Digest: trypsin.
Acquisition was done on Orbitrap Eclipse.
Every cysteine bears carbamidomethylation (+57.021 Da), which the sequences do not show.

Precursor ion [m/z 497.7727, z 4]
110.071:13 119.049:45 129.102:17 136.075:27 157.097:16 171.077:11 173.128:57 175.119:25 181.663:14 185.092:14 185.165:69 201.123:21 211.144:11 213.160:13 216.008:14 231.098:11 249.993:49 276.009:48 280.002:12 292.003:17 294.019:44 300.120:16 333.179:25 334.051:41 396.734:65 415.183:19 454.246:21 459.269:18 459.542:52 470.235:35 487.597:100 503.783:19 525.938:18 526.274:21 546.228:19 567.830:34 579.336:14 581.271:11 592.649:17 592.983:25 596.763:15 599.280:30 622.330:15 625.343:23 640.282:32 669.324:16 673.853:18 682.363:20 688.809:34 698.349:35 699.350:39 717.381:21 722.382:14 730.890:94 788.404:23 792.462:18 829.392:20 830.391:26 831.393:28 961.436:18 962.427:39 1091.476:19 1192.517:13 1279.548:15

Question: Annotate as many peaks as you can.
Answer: 175.119 = y1, 579.336 = y5, 792.462 = y7, 396.734 = y7^2, 454.246 = y8^2, 503.783 = y9^2, 567.830 = y10^2, 625.343 = y11^2, 682.363 = y12^2, 730.890 = y13^2, 487.597 = y13^3, 788.404 = y14^2, 525.938 = y14^3, 592.649 = y16^3, 213.160 = b2, 673.853 = y12-17^2, 185.165 = a2, 669.324 = int(PNDKVN[Deamidated]), 110.071 = imm(H), 526.274 = y14^3 isotope, 592.983 = y16^3 isotope

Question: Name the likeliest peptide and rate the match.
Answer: LVSLDPNDKVN[Deamidated]GRPHGLR, probability 0.99

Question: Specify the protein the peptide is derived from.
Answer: Glutamate synthase [NADPH] large chain (gltB, P96218), residues 574 to 591.

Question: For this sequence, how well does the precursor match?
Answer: The theoretical value, m/z 497.7723, yields a relative error of +0.9 ppm.